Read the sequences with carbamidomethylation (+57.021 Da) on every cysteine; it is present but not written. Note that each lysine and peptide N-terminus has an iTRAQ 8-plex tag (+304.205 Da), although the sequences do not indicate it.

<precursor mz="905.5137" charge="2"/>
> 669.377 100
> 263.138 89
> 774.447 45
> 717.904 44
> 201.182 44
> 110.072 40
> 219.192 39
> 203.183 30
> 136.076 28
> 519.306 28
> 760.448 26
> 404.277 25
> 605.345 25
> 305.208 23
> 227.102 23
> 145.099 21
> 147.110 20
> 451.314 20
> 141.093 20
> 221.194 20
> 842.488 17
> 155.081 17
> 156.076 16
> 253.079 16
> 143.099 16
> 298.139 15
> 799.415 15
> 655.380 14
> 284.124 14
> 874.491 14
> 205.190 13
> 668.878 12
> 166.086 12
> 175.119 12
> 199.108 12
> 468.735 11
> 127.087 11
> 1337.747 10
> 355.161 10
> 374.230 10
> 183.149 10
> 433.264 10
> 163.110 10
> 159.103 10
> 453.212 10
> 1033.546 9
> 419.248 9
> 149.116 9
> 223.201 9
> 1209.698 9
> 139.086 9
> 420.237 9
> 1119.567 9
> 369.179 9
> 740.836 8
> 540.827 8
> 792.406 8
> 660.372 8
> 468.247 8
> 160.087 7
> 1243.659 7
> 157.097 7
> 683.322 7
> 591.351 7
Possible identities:
  VDKEEQPLPF (confident)
Mods: only the fixed ones
Molecular formula: C69[13C]14H132N18[15N]2O24
Precursor error: -0.3 ppm
Bonds covered: 7 of 9
Protein's organism: Penaeus vannamei
Peak labels:
y(1): 166.086
y(2): 263.138
int(EQP): 355.161
b(1): 404.277
int(EQPL): 468.247
b(2): 519.306
b(5)^2+: 605.345
b(6)-18^2+: 660.372
b(6)^2+: 669.377
b(7)^2+: 717.904
b(8)^2+: 774.447
b(5): 1209.698
b(6): 1337.747

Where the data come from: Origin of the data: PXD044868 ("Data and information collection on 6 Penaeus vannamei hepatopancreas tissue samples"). Sample species: Penaeus vannamei. Sample details: material: hepatopancreas; treatment: white spot syndrome virus infection; time: 12 h post infection. Protease: trypsin. Instrument used: Q Exactive HF.